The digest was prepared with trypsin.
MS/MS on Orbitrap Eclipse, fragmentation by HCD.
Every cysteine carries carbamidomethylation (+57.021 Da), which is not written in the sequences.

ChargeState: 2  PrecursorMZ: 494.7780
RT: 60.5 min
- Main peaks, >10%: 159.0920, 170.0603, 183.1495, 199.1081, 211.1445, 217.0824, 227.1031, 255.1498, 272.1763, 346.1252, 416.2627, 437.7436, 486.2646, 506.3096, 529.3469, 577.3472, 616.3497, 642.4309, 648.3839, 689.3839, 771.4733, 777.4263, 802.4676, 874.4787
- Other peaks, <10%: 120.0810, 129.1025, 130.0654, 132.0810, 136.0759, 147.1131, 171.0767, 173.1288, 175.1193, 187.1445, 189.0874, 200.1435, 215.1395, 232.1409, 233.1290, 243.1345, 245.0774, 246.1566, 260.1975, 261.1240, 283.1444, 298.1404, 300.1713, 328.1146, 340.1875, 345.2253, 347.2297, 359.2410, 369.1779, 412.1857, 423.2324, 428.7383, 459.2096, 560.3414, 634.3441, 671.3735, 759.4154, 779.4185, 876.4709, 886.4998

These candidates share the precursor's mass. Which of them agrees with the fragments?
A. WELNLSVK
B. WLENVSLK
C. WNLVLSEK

B, namely WLENVSLK. Counting the matched b and y ions gives 3 for A, 7 for B and 2 for C.

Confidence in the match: 0.99
Labelled peaks: 147.11 y1 | 260.20 y2 | 347.23 y3 | 560.34 y5 | 689.38 y6 | 802.47 y7 | 300.17 b2 | 129.10 y1-H2O | 215.14 y4-NH3++ | 671.37 y6-H2O | 272.18 a2 | 486.26 p-NH3++ | 159.09 imm W
Another precursor seems to contribute: LPEAAFLAR (2+), giving 175.12 y1 | 211.14 b2 | 246.16 y2 | 340.19 b3 | 359.24 y3 | 506.31 y4 | 577.35 y5 | 648.38 y6 | 777.43 y7 | 874.48 y8